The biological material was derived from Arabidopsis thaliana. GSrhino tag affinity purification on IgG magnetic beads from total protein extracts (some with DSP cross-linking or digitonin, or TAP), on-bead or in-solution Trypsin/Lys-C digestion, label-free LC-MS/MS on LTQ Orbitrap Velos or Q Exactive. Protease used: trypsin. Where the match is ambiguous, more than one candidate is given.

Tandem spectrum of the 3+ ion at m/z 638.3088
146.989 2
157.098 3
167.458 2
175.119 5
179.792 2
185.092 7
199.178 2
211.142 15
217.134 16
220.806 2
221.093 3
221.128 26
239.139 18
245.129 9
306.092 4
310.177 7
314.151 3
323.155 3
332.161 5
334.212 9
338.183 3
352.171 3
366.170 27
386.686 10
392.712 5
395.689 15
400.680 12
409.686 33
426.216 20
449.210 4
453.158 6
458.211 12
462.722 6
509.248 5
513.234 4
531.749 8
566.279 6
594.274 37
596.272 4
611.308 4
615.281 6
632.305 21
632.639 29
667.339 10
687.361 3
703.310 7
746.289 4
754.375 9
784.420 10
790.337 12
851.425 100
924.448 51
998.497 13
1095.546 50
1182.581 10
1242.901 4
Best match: not identified